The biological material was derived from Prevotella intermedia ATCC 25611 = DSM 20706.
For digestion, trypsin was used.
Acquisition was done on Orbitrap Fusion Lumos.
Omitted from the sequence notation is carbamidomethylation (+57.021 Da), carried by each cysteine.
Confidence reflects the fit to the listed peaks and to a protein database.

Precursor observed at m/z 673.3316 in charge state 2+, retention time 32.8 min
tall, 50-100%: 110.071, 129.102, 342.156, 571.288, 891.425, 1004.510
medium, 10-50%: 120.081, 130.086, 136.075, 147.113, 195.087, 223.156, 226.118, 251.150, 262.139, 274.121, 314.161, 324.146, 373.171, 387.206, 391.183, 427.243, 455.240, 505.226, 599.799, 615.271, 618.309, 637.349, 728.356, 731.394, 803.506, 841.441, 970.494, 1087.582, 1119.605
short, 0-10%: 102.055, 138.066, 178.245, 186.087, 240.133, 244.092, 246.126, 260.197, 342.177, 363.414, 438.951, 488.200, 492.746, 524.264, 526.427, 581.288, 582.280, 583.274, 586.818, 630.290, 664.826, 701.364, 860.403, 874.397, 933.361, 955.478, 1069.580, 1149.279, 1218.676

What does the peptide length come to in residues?
Residues: 11.

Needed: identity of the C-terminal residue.
Lysine, written K.

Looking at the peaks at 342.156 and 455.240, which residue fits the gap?
The observed gap, 113.084, agrees with the residue mass of leucine or isoleucine (L/I), 113.084.

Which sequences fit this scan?
FGHLCLLNEDK
Certainty: 0.99
Not ruled out: nothing close

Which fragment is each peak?
102.055 -> imm E; 110.071 -> imm H; 120.081 -> imm F; 129.102 -> y1-H2O; 130.086 -> y1-NH3; 147.113 -> y1; 195.087 -> GH internal; 223.156 -> HL-CO internal; 244.092 -> NE internal; 246.126 -> LC-CO internal; 251.150 -> HL internal; 262.139 -> y2; 274.121 -> LC internal; 314.161 -> a3; 324.146 -> b3-H2O; 342.156 -> b3; 373.171 -> y3-H2O; 387.206 -> LCL internal; 391.183 -> y3; 427.243 -> a4; 455.240 -> b4; 488.200 -> y4-NH3; 505.226 -> y4; 524.264 -> HLCL internal; 571.288 -> y9++; 599.799 -> y10++; 615.271 -> b5; 618.309 -> y5; 664.826 -> prec-NH3++; 728.356 -> b6; 731.394 -> y6; 841.441 -> b7; 874.397 -> y7-NH3; 891.425 -> y7; 955.478 -> b8; 1004.510 -> y8
Likely also present: KVDNSPVFTVIK (2+), giving 260.197 -> y2; 803.506 -> y7; 1087.582 -> b10; 1119.605 -> y10; 1218.676 -> y11